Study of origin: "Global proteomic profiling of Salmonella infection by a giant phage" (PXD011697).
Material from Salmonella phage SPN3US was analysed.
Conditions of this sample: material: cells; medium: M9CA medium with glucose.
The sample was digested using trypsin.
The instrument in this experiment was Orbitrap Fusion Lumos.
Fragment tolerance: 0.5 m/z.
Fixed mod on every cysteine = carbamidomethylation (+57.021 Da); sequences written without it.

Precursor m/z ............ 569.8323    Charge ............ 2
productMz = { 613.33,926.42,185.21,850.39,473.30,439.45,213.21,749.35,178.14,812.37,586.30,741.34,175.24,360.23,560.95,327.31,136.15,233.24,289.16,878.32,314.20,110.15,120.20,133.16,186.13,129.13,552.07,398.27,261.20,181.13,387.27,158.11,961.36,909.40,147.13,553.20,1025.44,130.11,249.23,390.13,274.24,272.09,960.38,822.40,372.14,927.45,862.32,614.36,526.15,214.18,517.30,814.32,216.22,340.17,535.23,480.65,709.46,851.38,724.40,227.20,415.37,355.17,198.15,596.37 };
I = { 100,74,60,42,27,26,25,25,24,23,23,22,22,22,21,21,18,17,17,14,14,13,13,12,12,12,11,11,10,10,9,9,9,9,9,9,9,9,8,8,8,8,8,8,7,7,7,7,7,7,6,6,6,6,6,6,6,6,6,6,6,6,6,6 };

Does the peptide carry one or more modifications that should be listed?
No, none to report.

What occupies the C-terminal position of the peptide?
It is arginine (R).

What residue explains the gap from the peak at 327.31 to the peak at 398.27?
The spacing comes out at 70.96. That corresponds to alanine (A), residue mass 71.04.

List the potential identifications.
LVNAQPEIVR (99%)

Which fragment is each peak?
{"y_1 +R": 175.24, "y_2 +V": 274.24, "y_3 +I": 387.27, "y_5 +PE": 613.33, "y_6 +Q": 741.34, "y_7 +A": 812.37, "y_8 +N": 926.42, "y_9 +V": 1025.44, "b_2 +LV": 213.21, "b_3 +N": 327.31, "b_4 +A": 398.27, "b_5 +Q": 526.15, "y_1-NH3": 158.11, "y_5-NH3": 596.37, "y_8-NH3": 909.40, "a_2": 185.21, "precursor-H2O++": 560.95, "y_5 iso1": 614.36, "y_8 iso1": 927.45}